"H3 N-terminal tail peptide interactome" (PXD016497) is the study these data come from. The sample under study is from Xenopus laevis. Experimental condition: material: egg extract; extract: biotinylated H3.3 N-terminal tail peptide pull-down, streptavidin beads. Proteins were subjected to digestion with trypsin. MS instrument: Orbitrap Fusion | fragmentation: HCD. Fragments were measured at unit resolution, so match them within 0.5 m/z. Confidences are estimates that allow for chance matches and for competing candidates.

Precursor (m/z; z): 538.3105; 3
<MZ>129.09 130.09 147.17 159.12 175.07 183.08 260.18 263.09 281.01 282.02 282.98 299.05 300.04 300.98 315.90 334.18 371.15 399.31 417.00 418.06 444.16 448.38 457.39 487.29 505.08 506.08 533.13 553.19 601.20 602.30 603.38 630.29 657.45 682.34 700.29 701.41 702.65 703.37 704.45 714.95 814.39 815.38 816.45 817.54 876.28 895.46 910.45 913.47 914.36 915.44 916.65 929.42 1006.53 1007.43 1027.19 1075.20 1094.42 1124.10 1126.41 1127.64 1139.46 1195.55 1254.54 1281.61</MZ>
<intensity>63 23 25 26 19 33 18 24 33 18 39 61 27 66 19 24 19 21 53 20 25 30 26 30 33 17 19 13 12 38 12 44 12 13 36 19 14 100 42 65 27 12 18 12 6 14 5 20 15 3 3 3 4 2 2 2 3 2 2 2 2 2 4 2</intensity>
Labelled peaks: 147.17 y1 | 260.18 y2 | 487.29 y4 | 602.30 y5 | 703.37 y6 | 816.45 y7 | 913.47 y8 | 457.39 y8^2+ | 371.15 b3 | 700.29 b6 | 399.31 b7^2+ | 910.45 b8 | 129.09 y1-H2O | 895.46 y8-H2O | 448.38 y8-H2O^2+ | 682.34 b6-H2O | 603.38 y5 M+1 | 701.41 b6 M+1 | 704.45 y6 M+1 | 817.54 y7 M+1 | 914.36 y8 M+1
Peptide: LKEVTEPLTDVQIK [0.99]
Elemental formula: C72H125N17O24; Calculated mass: 1611.9083 Da; Precursor error: +0.8 ppm; Explained intensity: 41%; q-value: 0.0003; Source protein: Symplekin (sympk, Q7ZYV9); Taxon: Xenopus laevis; Neutral mass: 1611.910 Da; Order not shown by the fragments: L1-E3, V4-E6, V11-Q12